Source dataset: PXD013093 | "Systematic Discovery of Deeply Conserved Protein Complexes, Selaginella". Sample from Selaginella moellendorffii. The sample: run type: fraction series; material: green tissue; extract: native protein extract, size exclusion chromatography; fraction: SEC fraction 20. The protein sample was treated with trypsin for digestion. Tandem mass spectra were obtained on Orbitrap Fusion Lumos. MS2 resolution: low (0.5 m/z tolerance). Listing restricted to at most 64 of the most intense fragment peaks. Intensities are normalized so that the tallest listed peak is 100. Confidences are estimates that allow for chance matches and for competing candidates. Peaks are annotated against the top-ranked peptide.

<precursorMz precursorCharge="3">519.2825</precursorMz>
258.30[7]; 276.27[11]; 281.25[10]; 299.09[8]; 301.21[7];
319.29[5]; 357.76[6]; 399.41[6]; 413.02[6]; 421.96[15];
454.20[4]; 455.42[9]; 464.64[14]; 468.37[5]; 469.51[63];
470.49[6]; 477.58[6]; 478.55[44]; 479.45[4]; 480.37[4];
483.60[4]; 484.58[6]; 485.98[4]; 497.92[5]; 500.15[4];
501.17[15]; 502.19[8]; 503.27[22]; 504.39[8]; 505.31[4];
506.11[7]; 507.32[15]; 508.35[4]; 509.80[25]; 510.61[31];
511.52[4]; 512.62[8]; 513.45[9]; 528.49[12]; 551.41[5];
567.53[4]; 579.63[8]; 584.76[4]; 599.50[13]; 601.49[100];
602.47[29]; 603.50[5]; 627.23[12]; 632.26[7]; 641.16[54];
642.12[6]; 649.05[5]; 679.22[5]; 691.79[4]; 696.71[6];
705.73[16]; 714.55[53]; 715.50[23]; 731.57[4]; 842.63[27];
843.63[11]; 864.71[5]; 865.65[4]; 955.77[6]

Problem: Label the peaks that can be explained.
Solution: 276.27 is y2 +EK; 504.39 is y4 +VE; 601.49 is y5 +P; 579.63 is y10²⁺; 399.41 is b3 +RLE; 528.49 is b4 +E; 599.50 is b5 +A; 955.77 is b8 +DKL; 478.55 is b8²⁺; 641.16 is b11²⁺ +PVE; 705.73 is b12²⁺ +E; 258.30 is y2-H2O; 469.51 is b8-H2O²⁺; 421.96 is y7²⁺ or b7²⁺; 714.55 is y6 or b6; 842.63 is y7 or b7; 513.45 is parent-H2O³⁺; 505.31 is y4 iso1; 602.47 is y5 iso1

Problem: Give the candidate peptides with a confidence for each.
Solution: RLEEADKLPVEEK
Estimated probability: 99%

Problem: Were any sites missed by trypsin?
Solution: missed=2; after R1 and K7.

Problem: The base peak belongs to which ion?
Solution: Peak at m/z 601.49, assigned y5: the last 5 residues (PVEEK), charge 1+.